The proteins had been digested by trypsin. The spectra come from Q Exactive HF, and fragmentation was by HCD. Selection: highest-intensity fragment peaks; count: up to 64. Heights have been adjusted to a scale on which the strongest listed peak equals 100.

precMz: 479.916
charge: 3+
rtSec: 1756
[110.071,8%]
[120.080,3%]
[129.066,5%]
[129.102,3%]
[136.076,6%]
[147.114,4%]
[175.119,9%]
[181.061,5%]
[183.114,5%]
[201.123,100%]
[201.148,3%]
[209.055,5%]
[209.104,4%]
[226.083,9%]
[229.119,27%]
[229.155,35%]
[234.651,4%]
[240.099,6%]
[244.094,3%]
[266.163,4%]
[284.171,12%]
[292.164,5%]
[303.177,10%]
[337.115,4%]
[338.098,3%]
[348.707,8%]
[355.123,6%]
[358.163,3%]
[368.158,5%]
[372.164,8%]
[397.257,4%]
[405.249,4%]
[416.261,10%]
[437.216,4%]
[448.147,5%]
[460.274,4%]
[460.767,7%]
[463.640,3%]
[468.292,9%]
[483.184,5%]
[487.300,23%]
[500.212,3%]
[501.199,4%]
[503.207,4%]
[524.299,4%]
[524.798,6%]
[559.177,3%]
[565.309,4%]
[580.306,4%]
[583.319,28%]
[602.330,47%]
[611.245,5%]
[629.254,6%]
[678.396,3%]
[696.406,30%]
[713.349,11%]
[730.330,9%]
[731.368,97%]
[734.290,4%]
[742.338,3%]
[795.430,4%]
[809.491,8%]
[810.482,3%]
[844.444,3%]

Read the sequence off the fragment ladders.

Neutral mass 1436.726 Da (precursor m/z 479.916, 3+).

y ions in order from the C-terminus, measured from water plus a proton (19.018):
y1 147.114: +128.096 = K
y2 284.171: +137.057 = H
y3 397.257: +113.086 = L/I
y4 468.292: +71.035 = A
y5 583.319: +115.027 = D
y6 696.406: +113.087 = L/I
y7 809.491: +113.085 = L/I
From: last y ion; to: whole peptide (MH+); difference: 628.24 = a gap of unknown composition

Reading the b ions from the N-terminus, with a proton (1.007) as the start:
b2 244.094: +243.087 = maybe D + Q, or E + N, or G + W; order not shown
b4 501.199: +257.105 = maybe A + W, or E + Q; order not shown
b5 629.254: +128.055 = Q
b6 742.338: +113.084 = L/I

Putting the steps together: [gap 243.087][gap 257.105]QLLDALHK. This is not a full sequence. L is written for L/I.

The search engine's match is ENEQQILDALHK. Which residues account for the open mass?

243.087 Da is EN, whose residues add up to 243.086.
257.105 Da is EQ, whose residues add up to 257.101.
Peptide mass: 1436.726 Da (calculated).

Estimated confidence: 0.99
Explained peaks: 110.071 immonium H | 129.102 y1-H2O | 147.114 y1 | 226.083 b2-H2O | 234.651 y4^2 | 244.094 b2 | 266.163 y2-H2O | 284.171 y2 | 292.164 y5^2 | 348.707 y6^2 | 355.123 b3-H2O | 397.257 y3 | 405.249 y7^2 | 437.216 internal DALH | 460.274 y8-H2O^2 | 460.767 y8-NH3^2 | 468.292 y4 | 483.184 b4-H2O | 500.212 internal NEQQ | 501.199 b4 | 524.299 y9-H2O^2 | 524.798 y9-NH3^2 | 565.309 y5-H2O | 583.319 y5 | 611.245 b5-H2O | 629.254 b5 | 678.396 y6-H2O | 696.406 y6 | 742.338 b6 | 809.491 y7
Probably co-isolated: DLEDALQR (2+), giving 175.119 y1 | 229.119 b2 | 303.177 y2 | 358.163 b3 | 416.261 y3 | 487.300 y4 | 602.330 y5 | 731.368 y6